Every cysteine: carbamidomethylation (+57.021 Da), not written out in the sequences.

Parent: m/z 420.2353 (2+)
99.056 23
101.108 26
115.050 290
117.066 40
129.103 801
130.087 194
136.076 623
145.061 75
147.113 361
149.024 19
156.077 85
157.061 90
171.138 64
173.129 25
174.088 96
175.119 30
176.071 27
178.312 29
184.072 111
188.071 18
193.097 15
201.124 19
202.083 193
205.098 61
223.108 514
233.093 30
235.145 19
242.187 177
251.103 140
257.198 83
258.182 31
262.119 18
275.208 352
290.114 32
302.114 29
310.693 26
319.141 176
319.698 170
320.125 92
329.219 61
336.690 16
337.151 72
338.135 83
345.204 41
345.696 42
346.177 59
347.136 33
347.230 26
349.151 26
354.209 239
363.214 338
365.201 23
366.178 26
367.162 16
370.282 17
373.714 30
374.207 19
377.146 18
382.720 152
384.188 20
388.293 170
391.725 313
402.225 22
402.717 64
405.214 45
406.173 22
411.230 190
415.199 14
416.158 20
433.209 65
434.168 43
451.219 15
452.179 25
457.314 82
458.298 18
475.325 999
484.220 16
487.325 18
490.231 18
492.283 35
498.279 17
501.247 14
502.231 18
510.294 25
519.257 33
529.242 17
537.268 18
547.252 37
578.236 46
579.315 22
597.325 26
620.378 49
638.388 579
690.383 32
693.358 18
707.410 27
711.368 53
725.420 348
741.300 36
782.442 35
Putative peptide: GGSYSLKK, secure, 99%
PTMs: none
Formula: C37H62N10O12
Theoretical neutral mass: 838.4549 Da
Error: +1.4 ppm
Bonds covered: 7 of 7
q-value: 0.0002
Observed mass: 838.456 Da
Fragment matches: immonium K = 101.108, b2 = 115.050, int. GS-CO = 117.066, y1-H2O = 129.103, y1-NH3 = 130.087, immonium Y = 136.076, int. GS = 145.061, y1 = 147.113, int. SL-CO = 173.129, a3 = 174.088, b3-H2O = 184.072, int. SL = 201.124, b3 = 202.083, int. SY-CO = 223.108, int. SY-H2O = 233.093, int. LK = 242.187, int. SY = 251.103, y2-H2O = 257.198, y2-NH3 = 258.182, y2 = 275.208, y5-H2O++ = 310.693, y5++ = 319.698, int. SYS-H2O = 320.125, int. SLK = 329.219, int. SYS = 338.135, b4-H2O = 347.136, y6-H2O++ = 354.209, y6++ = 363.214, y3-H2O = 370.282, y7-H2O++ = 382.720, y3 = 388.293, y7++ = 391.725, precursor-H2O++ = 411.230, b5-H2O = 434.168, int. SYSL = 451.219, b5 = 452.179, y4-H2O = 457.314, y4-NH3 = 458.298, y4 = 475.325, int. YSLK = 492.283, b6-H2O = 547.252, y5-H2O = 620.378, y5 = 638.388, b7 = 693.358, y6-H2O = 707.410, y6 = 725.420, y7 = 782.442

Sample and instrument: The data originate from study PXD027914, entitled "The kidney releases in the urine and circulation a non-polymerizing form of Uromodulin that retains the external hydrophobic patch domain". Biological source: Homo sapiens. Recorded for this sample: method: Orbitrap Fusion Lumos, trypsin digest, EThcD. Proteolysis was carried out with trypsin. Spectra were acquired by HCD fragmentation.